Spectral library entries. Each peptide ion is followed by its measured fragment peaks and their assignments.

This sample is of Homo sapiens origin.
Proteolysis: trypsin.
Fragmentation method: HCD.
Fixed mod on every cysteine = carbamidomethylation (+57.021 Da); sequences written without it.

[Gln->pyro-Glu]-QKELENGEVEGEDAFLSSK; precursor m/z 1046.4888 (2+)
321.177, 100 "y3"
1037.993, 80
1082.506, 63 "y10"
1215.589, 59
1181.567, 58 "y11"
953.459, 57 "y9"
853.393, 53 "y16-H2O^2+"
129.103, 53 "y1-H2O"
434.263, 46 "y4"
351.168, 43 "b3-H2O"
652.369, 42 "y6"
1367.637, 42 "y13"
369.177, 39 "b3"
611.306, 35 "b5"
234.146, 34 "y2"
480.210, 31
147.113, 31 "y1"
593.292, 31 "b5-H2O"
240.135, 21 "b2"
120.081, 21 "imm. F"
1611.723, 20
1037.487, 20 "parent-H2O^2+"
1481.675, 20 "y14"
482.264, 19 "b4"
725.353, 18 "b6"
767.396, 18 "y7"
130.086, 17 "y1-NH3"
1139.531, 15 "b10"
124.955, 15
1215.105, 15
708.324, 14 "b6-NH3"
765.334, 14 "b7-NH3"
1550.427, 13
853.881, 12
823.047, 12
1010.493, 12 "b9"
454.268, 12 "a4"
202.974, 12
894.374, 12
743.117, 12
1610.699, 12
1429.411, 12
911.412, 11 "b8"
921.447, 11
1520.043, 11
878.929, 10
845.153, 10
199.504, 9
171.290, 9
133.549, 8
How sure: secure

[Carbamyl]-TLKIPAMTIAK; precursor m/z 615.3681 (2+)
129.102, 100 "y1-H2O"
731.408, 73 "y7"
187.143, 21
844.493, 19 "y8"
242.185, 17
284.122, 17
218.149, 16 "y2"
456.317, 15
383.173, 15
496.257, 15
401.183, 15 "PAMT internal"
147.112, 14 "y1"
130.086, 14 "y1-NH3"
240.133, 13 "b2-H2O"
514.265, 13 "PAMTI internal"
175.118, 13
331.233, 12 "y3"
499.320, 12 "b4"
397.206, 12
972.581, 11 "y9"
120.080, 11
215.138, 10
169.096, 10
136.075, 9
300.136, 9 "PAM internal"
481.311, 9 "b4-H2O"
432.278, 8 "y4"
468.243, 8
440.249, 8
386.238, 8 "b3"
244.127, 7
343.232, 7
486.272, 7
856.490, 6
155.081, 6
369.211, 6 "b3-NH3"
145.060, 6 "b1"
563.318, 6 "y5"
671.349, 5
482.293, 5 "b4-NH3"
798.450, 5 "b7"
190.117, 5
634.353, 5 "y6"
567.294, 5
173.092, 5
755.441, 5
899.489, 5 "b8"
585.301, 5 "PAMTIA internal"
590.776, 4
1176.918, 4
517.291, 4
197.164, 4
371.190, 4
286.175, 4 "TIA internal"
719.337, 4
1011.315, 4
953.177, 4
1003.173, 4
527.583, 4
163.086, 3
200.237, 3
398.525, 3
642.361, 3
373.186, 3
How sure: secure

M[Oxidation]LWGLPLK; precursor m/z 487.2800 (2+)
357.250, 100 "y3"
233.132, 94 "a2"
147.113, 60 "y1"
120.081, 50
169.134, 49
129.102, 46 "y1-H2O"
183.149, 43 "LP-CO internal"
130.086, 37 "y1-NH3"
211.144, 36 "LP internal"
136.076, 34
159.092, 33 "imm. W"
527.356, 27 "y5"
713.436, 25 "y6"
175.119, 22
553.314, 21 "b5-CH4SO"
260.197, 20 "y2"
310.154, 14
836.506, 12
130.065, 12
599.382, 12
110.072, 11
141.102, 10
480.261, 10
261.126, 9 "b2"
383.208, 9 "b3-CH4SO"
244.110, 9 "WG internal"
130.032, 8
268.166, 7 "GLP internal"
124.112, 7
197.128, 6 "b2-CH4SO"
207.113, 6
504.227, 6 "b4"
447.206, 6 "b3"
201.124, 6
357.195, 6 "LWG internal"
158.092, 5
470.334, 5 "y4"
440.230, 5 "b4-CH4SO"
199.180, 5
339.239, 5 "y3-H2O"
288.203, 5
324.227, 5 "LPL internal"
111.055, 5
258.145, 5
367.175, 5
102.055, 5
454.247, 5 "WGLP internal"
148.042, 5
659.370, 5
826.516, 5 "y7"
282.160, 5
173.129, 5
229.154, 4
210.025, 4
404.213, 4
115.087, 4
389.240, 4
242.187, 4 "y2-H2O"
231.113, 4
530.329, 4
132.080, 4
217.134, 4
617.315, 4 "b5"
101.071, 4
How sure: secure

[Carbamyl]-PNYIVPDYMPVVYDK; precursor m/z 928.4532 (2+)
418.172, 100 "b3"
1226.576, 61 "y10"
255.109, 56 "b2"
531.256, 48 "b4"
390.177, 35 "a3"
1325.645, 22 "y11"
720.393, 22 "y6"
572.220, 18
643.257, 16
141.066, 13 "b1"
508.348, 13
501.183, 11
1102.502, 9
1003.433, 9
904.361, 8
388.099, 7
802.382, 6
630.325, 6 "b5"
1438.731, 6 "y12"
756.341, 5
256.165, 5
703.313, 5 "PDYMPV internal"
425.202, 5 "y3"
1798.936, 5
113.071, 5 "a1"
1357.659, 5
486.235, 5
1796.802, 5
1014.498, 5 "y8"
789.340, 4
1215.581, 4
507.191, 4 "PDYM internal"
1799.966, 4
524.272, 4 "y4"
787.409, 4
473.188, 4
186.087, 4
503.261, 4 "a4"
373.151, 4
1257.668, 4
327.202, 4
376.150, 3 "PDY internal"
674.310, 3
1573.810, 3
147.113, 3 "y1"
1286.630, 3
262.139, 3 "y2"
851.430, 3 "y7"
172.071, 3
965.440, 3
136.075, 3 "imm. Y"
231.061, 3
1385.720, 3
212.103, 3
185.128, 3
1071.603, 3
574.286, 3 "PVVYD internal"
587.278, 2
855.408, 2
296.197, 2 "PVV internal"
1142.578, 2
1269.603, 2
544.225, 2
1080.469, 2
How sure: secure